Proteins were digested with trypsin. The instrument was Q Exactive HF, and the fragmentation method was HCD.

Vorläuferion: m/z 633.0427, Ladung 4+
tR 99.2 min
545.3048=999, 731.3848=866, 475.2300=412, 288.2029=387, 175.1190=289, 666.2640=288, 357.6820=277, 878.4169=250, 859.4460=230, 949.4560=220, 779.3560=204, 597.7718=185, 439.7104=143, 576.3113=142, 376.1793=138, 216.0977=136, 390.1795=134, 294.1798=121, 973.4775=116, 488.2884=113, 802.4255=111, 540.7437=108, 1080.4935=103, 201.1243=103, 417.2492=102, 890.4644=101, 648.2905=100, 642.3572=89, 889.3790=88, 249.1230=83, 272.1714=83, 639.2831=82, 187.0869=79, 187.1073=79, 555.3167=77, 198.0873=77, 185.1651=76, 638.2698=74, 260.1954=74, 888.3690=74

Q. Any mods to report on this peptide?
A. Yes. Modification(s): carbamidomethylation on C12.

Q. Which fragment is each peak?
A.
* 175.1190 = y1+
* 198.0873 = internal-NT-H2O
* 216.0977 = internal-NT
* 249.1230 = a2+
* 288.2029 = y2+
* 357.6820 = y6-NH3++
* 390.1795 = b6++
* 417.2492 = y3+
* 439.7104 = b7++
* 475.2300 = b8++
* 488.2884 = y4+
* 540.7437 = b9++
* 545.3048 = y5+
* 597.7718 = b10++
* 638.2698 = a5+
* 639.2831 = b11-H2O++
* 648.2905 = b11++
* 666.2640 = b5+
* 731.3848 = y6+
* 779.3560 = b6+
* 802.4255 = y7+
* 859.4460 = y8+
* 878.4169 = b7+
* 949.4560 = b8+
* 973.4775 = y9+
* 1080.4935 = b9+

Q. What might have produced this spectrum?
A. FEHDHIVAMNTC(cam)TNGAWGAEIR
Posterior probability: 99%
Not ruled out: nothing close

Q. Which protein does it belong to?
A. Probable galaptin lec-8 (lec-8, Q09610, Caenorhabditis elegans), residues 57 to 78.

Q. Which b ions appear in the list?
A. b5, b6, b7, b8, b9, b10 and b11.

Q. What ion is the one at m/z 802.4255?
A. The ion y7+ accounts for m/z 802.4255: the last 7 residues (AWGAEIR), charge 1+.